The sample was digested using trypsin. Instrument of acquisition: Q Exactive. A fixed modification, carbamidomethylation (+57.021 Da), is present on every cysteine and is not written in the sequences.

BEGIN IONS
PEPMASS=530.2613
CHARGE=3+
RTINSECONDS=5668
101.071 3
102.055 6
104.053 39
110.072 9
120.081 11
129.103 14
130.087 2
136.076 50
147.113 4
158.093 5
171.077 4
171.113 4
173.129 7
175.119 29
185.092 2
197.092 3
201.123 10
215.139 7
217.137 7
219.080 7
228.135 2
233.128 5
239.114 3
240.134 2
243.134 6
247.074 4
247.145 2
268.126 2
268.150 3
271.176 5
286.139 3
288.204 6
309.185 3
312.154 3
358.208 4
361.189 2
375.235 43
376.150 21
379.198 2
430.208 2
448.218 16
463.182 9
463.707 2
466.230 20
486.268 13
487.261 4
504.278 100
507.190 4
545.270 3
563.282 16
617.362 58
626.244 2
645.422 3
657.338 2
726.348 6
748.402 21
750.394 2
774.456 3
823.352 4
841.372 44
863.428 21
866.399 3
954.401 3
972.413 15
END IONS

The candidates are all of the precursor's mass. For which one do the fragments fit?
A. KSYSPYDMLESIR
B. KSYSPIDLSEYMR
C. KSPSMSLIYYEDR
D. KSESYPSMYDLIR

Answer: A
For the b and y ions, the match counts are 14 for A, 4 for B, 1 for C and 2 for D.

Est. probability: 99%
Annotated peaks:
Imm-E: 102.055
Imm-M: 104.053
Imm-Y: 136.076
y1-NH3: 158.093
SI-CO internal: 173.129
y1: 175.119
SP internal: 185.092
SI internal: 201.123
LE-CO internal: 215.139
DM-CO internal: 219.080
LE internal: 243.134
DM internal: 247.074
y2-NH3: 271.176
y2: 288.204
y5^2: 309.185
y3-NH3: 358.208
b3-H2O: 361.189
y3: 375.235
PYD internal: 376.150
b3: 379.198
b4-H2O: 448.218
SPYD internal: 463.182
b4: 466.230
y4-H2O: 486.268
y4: 504.278
PYDM internal: 507.190
b5-H2O: 545.270
b5: 563.282
y5: 617.362
b6: 726.348
y6: 748.402
b7: 841.372
y7: 863.428
b8-H2O: 954.401
b8: 972.413